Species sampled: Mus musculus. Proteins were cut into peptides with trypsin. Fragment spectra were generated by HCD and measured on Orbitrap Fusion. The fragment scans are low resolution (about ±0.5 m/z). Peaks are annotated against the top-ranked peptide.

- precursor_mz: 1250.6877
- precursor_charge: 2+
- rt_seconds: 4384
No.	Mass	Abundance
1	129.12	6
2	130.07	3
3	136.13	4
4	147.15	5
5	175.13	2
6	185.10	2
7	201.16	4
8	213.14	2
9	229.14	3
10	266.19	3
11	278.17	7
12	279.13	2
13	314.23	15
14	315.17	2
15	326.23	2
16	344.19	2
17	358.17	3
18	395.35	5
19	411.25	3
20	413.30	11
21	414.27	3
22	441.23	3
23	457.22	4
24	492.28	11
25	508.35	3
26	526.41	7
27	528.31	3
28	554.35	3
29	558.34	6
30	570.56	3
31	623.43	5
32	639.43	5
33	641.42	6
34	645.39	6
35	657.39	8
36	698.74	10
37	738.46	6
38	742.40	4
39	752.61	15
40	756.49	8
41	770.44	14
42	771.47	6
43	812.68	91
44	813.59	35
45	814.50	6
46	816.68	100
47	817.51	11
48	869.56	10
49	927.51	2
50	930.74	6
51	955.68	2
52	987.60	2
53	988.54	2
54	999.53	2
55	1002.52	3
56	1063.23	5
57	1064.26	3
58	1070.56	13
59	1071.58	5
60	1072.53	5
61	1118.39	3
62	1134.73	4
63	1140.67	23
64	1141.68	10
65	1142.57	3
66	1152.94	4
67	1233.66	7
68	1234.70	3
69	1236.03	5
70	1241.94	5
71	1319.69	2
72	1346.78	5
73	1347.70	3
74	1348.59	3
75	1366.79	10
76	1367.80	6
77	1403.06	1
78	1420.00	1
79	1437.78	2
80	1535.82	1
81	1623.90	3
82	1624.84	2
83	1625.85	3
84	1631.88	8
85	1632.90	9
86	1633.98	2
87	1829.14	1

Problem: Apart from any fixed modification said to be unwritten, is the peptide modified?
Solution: No, none.

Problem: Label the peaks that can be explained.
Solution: 147.15 [y1 +K] | 558.34 [y5] | 645.39 [y6 +S] | 1140.67 [y11] | 1366.79 [y13 +PE] | 1437.78 [y14 +A] | 1631.88 [y16 +PP] | 816.68 [y16^2+] | 930.74 [y18^2+ +EV] | 201.16 [b2 +SL] | 314.23 [b3 +L] | 413.30 [b4 +V] | 526.41 [b5 +L] | 641.42 [b6 +D] | 770.44 [b7 +E] | 869.56 [b8 +V] | 1134.73 [b11 +PPA] | 129.12 [y1-18] | 395.35 [b4-18] | 508.35 [b5-18] | 623.43 [b6-18] | 752.61 [b7-18] | 742.40 [a7] | 414.27 [b4 iso1] | 771.47 [b7 iso1] | 1141.68 [y11 iso1] | 1367.80 [y13 iso1] | 1632.90 [y16 iso1]

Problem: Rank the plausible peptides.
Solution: SLLVLDEVPPAPEPPTSISPASRK [high, 99%]

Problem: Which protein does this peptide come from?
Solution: Sickle tail protein (Skt, A2AQ25), residues 1716 to 1739 (other genes whose proteins hold it: 1).